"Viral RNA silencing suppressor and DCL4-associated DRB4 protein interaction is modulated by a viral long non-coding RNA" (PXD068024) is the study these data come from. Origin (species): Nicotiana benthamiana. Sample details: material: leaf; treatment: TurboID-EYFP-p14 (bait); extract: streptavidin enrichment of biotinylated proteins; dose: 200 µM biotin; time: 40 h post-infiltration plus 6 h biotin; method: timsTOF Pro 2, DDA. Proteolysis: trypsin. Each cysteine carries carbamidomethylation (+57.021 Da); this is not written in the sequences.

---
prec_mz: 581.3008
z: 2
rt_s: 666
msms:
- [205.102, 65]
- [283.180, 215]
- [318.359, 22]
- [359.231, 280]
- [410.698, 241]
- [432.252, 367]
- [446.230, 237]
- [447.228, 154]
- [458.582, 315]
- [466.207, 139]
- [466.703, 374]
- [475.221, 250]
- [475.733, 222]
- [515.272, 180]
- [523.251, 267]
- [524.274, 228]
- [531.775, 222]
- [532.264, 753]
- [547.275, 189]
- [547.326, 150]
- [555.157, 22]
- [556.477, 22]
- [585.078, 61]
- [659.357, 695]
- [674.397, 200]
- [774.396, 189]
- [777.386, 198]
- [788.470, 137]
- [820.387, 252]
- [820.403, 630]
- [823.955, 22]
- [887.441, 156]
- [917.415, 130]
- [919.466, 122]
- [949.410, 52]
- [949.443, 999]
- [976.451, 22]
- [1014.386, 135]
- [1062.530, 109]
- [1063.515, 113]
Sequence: VLECLDKER - 0.95
PTMs: only the fixed ones | Molecular formula: C48H84N14O17S | Bond coverage: 5 of 8 | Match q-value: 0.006 | Neutral mass: 1160.587 Da
Ion assignments:
* 432.252 = y3
* 547.275 = y4
* 820.403 = y6
* 410.698 = y6(2+)
* 949.443 = y7
* 475.221 = y7(2+)
* 1062.530 = y8
* 531.775 = y8(2+)
* 466.703 = y7-NH3(2+)
* 523.251 = y8-NH3(2+)